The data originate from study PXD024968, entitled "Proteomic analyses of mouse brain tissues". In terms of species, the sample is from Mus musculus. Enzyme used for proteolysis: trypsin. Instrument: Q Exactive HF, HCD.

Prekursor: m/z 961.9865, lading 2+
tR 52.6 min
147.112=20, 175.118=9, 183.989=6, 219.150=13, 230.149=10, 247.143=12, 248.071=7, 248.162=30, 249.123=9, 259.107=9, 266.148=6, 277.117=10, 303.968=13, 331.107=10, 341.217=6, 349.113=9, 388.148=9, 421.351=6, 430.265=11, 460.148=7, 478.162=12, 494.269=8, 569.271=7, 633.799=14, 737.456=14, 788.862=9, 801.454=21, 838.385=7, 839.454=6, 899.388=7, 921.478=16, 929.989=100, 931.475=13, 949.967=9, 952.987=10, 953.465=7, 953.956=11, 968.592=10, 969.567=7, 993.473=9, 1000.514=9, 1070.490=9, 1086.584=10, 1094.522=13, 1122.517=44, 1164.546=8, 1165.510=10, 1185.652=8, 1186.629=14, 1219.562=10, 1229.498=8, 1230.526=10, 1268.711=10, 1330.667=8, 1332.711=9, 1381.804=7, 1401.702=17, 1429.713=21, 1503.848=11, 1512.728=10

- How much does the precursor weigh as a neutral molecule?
  1921.958 Da, i.e. (m/z − 1.00728) × 2.

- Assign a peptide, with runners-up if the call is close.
  C[Carbamidomethyl]STELFVREPPIM[Oxidation]VTK (99%)

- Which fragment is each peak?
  {"y1": 147.112, "y2-H2O": 230.149, "b2": 248.071, "y2": 248.162, "b3-H2O": 331.107, "b3": 349.113, "y4-CH4SO": 430.265, "b4-H2O": 460.148, "b4": 478.162, "y4": 494.269, "y7-CH4SO": 737.456, "y7": 801.454, "parent-CH4SO++": 929.989, "parent-H2O++": 952.987, "parent-NH3++": 953.465, "b8": 993.473, "y9": 1086.584, "a9": 1094.522, "b9": 1122.517, "y10": 1185.652, "b10": 1219.562, "y11": 1332.711, "b12": 1429.713}

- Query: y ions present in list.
  y1, y2, y4, y7, y9, y10 and y11.

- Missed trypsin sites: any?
  The peptide has 1, after R8.